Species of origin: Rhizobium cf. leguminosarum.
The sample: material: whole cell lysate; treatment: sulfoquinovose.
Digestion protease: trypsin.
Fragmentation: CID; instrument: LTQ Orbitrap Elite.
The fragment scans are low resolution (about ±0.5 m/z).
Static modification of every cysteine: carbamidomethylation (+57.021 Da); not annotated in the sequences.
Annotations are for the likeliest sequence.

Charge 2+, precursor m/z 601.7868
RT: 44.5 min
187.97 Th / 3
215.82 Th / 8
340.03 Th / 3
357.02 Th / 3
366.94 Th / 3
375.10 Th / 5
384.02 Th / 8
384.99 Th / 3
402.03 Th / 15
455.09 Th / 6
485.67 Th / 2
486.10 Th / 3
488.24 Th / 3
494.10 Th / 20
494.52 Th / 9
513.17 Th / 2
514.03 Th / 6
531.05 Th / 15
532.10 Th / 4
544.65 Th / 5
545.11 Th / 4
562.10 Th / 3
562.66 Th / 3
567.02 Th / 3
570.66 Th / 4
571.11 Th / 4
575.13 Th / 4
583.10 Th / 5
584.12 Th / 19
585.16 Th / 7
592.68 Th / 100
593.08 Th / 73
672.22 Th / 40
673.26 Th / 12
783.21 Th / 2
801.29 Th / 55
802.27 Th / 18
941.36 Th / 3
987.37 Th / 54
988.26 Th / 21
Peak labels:
- 375.10: y3 +LDK
- 672.22: y6 +APE
- 801.29: y7 +E
- 987.37: y8 +W
- 494.10: y8²⁺
- 544.65: y9²⁺ +T
- 402.03: b3 +NTW
- 531.05: b4 +E
- 941.36: b8
- 357.02: y3-H2O
- 486.10: y4-H2O
- 583.10: y5-H2O
- 783.21: y7-H2O
- 384.02: b3-H2O
- 513.17: b4-H2O
- 514.03: b4-NH3
- 584.12: b5-H2O
- 187.97: a2
- 592.68: prec-H2O²⁺
- 532.10: b4 iso1
- 673.26: y6 iso1
- 802.27: y7 iso1
- 988.26: y8 iso1
First choice: NTWEAPELDK (prob. 99%)
PTMs: none | Theoretical neutral mass: 1201.5615 Da | Precursor error: -2.1 ppm | Share of listed intensity explained: 75% | Bond coverage: 6 of 9